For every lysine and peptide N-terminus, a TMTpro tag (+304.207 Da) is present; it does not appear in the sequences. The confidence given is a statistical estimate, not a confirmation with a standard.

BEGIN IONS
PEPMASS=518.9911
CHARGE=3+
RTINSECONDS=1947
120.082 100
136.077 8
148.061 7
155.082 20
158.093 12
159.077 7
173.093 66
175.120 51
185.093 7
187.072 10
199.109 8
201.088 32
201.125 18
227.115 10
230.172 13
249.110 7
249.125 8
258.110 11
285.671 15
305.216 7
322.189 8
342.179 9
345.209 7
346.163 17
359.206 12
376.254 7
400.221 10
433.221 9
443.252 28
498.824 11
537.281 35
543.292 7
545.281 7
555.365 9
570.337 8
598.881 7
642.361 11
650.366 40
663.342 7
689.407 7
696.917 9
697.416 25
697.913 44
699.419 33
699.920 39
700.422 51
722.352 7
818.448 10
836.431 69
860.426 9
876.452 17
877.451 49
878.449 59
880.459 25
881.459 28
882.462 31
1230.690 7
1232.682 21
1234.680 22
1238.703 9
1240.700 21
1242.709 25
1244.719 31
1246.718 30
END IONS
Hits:
- KGTTISPSR, 0.80
Precursor neutral mass: 1553.951 Da
Annotated peaks:
| m/z | ion |
|---|---|
| 158.09 | y1-NH3 |
| 175.12 | y1 |
| 305.22 | whole tag |
| 342.18 | y3-NH3 |
| 359.21 | y3 |
| 498.82 | b4++ |
| 555.37 | b5++ |
| 598.88 | b6++ |
| 642.36 | y6-H2O |
| 818.45 | y8 |

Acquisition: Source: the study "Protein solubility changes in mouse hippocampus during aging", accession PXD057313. Biological source: Mus musculus. Conditions of this sample: run type: fraction series; material: hippocampus; fraction: 9. Proteolytic enzyme: trypsin. Measured on Orbitrap Exploris 480 (HCD).